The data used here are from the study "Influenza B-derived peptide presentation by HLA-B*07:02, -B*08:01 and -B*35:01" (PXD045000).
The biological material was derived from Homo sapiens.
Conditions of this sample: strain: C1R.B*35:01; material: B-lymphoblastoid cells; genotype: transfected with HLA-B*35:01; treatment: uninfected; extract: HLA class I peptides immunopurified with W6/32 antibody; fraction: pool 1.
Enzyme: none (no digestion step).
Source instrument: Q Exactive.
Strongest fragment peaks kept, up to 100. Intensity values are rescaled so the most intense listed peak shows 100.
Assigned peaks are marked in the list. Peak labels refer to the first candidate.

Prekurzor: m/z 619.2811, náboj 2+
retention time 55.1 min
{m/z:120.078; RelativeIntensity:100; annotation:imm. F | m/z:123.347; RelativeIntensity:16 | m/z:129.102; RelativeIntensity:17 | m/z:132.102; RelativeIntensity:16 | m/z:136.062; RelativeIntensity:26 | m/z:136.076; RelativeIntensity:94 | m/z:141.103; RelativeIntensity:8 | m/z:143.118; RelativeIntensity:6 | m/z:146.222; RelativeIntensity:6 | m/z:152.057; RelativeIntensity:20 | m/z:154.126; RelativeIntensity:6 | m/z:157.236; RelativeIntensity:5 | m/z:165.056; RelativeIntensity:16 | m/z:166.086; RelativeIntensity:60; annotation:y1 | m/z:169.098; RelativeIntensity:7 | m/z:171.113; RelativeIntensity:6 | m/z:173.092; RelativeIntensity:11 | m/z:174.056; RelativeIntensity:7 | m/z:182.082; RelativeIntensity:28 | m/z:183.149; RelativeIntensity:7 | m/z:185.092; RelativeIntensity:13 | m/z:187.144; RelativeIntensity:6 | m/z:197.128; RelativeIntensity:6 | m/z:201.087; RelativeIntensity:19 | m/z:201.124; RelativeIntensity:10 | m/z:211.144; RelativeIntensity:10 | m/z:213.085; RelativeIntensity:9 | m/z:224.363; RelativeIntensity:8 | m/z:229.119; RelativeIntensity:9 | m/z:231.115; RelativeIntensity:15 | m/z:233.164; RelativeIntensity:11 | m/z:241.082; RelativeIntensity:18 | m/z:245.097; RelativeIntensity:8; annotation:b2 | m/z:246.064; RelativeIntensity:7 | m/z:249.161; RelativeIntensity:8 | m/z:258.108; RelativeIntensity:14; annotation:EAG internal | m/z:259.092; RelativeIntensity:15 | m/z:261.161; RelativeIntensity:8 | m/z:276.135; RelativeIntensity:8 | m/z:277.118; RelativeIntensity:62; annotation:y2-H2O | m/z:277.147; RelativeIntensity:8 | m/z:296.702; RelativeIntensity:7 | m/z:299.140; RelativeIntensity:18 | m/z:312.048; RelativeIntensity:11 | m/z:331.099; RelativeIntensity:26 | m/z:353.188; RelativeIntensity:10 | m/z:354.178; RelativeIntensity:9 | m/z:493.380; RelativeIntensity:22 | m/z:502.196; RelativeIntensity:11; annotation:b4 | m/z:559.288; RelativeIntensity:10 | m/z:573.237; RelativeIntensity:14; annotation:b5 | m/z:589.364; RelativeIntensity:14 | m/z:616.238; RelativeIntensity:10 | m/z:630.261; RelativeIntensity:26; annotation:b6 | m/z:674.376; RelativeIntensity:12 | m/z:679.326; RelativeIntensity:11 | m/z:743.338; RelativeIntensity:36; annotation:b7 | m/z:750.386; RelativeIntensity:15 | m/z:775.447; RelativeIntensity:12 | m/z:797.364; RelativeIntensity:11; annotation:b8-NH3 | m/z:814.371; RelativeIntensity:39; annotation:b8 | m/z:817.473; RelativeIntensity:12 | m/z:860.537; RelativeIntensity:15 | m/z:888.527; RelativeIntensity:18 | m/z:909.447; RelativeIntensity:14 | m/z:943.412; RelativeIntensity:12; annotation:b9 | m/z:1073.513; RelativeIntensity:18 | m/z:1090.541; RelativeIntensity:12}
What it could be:
* M[+15.9949]PQEAGLAEEF (prob. 99%)
Elemental formula: C53H80N12O20S
Mass error: +11.6 ppm
Explained intensity: 34%
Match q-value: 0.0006
Taxon: Homo sapiens
Measured neutral mass: 1236.548 Da
Residues the ladder does not order: M1-P2, Q3-E4